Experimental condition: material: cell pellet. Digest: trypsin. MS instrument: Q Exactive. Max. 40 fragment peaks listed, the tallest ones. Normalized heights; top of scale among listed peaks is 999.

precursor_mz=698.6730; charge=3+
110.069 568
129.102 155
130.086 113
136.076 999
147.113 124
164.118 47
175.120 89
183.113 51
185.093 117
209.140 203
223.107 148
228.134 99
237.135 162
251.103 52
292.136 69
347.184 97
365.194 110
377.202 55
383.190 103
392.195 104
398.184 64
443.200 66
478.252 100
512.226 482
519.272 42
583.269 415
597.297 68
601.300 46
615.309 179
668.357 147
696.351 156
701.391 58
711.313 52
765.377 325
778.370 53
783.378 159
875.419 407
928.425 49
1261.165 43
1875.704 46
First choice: HVQM(+15.99)AISYATTPYHTTEK, probability 99%
Mods: oxidation on M4 | Molecular formula: C92H140N24O30S | Calculated monoisotopic mass: 2092.9888 Da | Cleavages seen: 12 of 17 | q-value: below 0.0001 | Neutral mass: 2092.997 Da
Ions assigned: 110.069 Imm-H; 129.102 y1-18; 130.086 y1-17; 136.076 Imm-Y; 147.113 y1; 209.140 a2; 223.107 int(SY-28); 228.134 int(VQ); 237.135 b2; 251.103 int(SY); 292.136 b5^2; 347.184 b3-18; 365.194 b3; 377.202 y3; 383.190 b7-18^2; 392.195 b7^2; 398.184 int(PYH); 478.252 y4; 512.226 b4; 583.269 b5; 597.297 y5-18; 615.309 y5; 668.357 a6; 696.351 b6; 765.377 b7-18; 778.370 y6; 783.378 b7; 875.419 y7; 928.425 b8-18